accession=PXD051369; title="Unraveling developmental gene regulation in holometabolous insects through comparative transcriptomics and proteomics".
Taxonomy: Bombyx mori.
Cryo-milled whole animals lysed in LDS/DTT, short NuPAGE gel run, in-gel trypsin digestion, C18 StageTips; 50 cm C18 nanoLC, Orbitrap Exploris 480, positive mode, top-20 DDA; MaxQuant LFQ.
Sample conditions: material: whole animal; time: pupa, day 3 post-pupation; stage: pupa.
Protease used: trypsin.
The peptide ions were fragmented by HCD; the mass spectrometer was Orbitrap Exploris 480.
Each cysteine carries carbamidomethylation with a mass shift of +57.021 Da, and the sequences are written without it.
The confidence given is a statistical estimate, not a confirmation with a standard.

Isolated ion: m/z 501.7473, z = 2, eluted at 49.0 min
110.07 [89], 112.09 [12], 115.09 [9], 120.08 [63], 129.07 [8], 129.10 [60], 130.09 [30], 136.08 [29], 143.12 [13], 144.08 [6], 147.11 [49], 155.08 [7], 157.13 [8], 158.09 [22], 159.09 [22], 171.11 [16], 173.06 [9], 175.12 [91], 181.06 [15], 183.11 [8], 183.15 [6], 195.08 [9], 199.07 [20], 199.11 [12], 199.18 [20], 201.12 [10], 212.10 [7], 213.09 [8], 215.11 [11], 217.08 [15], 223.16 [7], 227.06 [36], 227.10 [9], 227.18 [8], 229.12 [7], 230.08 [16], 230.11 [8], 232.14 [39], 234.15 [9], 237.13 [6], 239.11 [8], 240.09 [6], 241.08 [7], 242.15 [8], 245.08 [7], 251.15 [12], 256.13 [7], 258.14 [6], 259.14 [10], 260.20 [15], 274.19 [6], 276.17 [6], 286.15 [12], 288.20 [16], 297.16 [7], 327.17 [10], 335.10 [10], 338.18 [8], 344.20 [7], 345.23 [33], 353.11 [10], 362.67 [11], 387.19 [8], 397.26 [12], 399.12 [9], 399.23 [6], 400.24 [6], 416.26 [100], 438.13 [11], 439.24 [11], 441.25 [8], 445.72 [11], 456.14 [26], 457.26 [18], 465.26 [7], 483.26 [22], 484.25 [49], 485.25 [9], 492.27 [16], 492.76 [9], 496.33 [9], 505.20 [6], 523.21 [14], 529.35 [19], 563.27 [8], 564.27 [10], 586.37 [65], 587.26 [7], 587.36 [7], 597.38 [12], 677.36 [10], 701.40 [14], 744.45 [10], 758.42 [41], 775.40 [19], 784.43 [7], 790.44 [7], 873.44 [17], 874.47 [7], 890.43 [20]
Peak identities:
  175.12 y1 +R
  232.14 y2 +G
  345.23 y3 +L
  416.26 y4 +A
  529.35 y5 +L
  586.37 y6 +G
  701.40 y7 +N(deam)
  758.42 y8 +G
  873.44 y9 +D
  245.08 b2 +ED
  158.09 y1-NH3
  215.11 y2-NH3
  399.23 y4-NH3
  227.06 b2-H2O
  399.12 b4-H2O
  456.14 b5-H2O
  217.08 a2
  230.08 int(GN(deam)G)
  112.09 imm(R-NH3)
Best match: EDGN(deam)GLALGR [0.99]
Theoretical neutral mass: 1001.4778 Da
Precursor mass error: +2.3 ppm
Cleavages seen: 9 of 9
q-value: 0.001
Measured neutral mass: 1001.480 Da
Order not fixed by the main ion series: none